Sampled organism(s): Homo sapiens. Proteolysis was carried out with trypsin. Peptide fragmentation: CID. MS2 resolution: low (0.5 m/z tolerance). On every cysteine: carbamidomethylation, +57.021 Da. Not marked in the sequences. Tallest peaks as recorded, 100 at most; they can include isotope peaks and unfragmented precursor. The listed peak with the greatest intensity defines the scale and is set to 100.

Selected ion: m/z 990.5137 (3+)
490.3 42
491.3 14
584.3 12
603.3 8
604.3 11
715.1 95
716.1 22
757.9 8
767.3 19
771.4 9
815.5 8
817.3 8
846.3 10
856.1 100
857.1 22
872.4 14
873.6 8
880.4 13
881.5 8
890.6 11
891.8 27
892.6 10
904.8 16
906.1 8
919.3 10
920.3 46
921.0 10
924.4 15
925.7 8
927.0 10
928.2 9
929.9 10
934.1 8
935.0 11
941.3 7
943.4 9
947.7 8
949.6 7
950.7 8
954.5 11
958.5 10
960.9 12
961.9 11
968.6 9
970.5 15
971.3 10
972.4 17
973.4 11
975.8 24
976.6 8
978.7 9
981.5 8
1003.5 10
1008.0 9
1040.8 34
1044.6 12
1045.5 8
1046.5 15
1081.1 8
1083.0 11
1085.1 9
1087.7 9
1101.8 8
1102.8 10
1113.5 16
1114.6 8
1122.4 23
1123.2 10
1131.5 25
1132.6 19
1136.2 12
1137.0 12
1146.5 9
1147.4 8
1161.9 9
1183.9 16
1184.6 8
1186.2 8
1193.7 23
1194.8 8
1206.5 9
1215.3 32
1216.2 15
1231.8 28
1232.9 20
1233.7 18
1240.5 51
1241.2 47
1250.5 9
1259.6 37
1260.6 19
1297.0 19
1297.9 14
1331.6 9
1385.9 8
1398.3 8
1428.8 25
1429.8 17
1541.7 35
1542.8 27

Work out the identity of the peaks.
604.3 = y5 | 767.3 = y6 +Y | 880.4 = y7 +I | 1331.6 = y11 | 1428.8 = y12 +P | 715.1 = y12 2+ | 856.1 = y15 2+ +PGQ | 920.3 = y16 2+ +K | 1040.8 = y18 2+ +LQ | 1122.4 = y19 2+ +Y | 1215.3 = y20 2+ +W | 1003.5 = b7 | 1131.5 = b8 +Q | 1259.6 = b9 +K | 1541.7 = b12 +PGQ | 771.4 = b12 2+ | 1398.3 = b23 2+ | 881.5 = y7 M+1 | 1132.6 = b8 M+1 | 1260.6 = b9 M+1 | 1429.8 = y12 M+1 | 1542.8 = b12 M+1

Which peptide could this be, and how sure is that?
TYLYWYLQKPGQPPQLLIYEVSNR (0.90)

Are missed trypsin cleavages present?
None present.

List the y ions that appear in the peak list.
y5, y6, y7, y11, y12, y15, y16, y18, y19 and y20.

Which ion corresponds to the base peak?
Assignment for m/z 856.1: y15 2+, i.e. the last 15 residues (PGQPPQLLIYEVSNR), charge 2+.

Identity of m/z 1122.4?
It is y19 2+ at m/z 1122.4: the last 19 residues (YLQKPGQPPQLLIYEVSNR), charge 2+.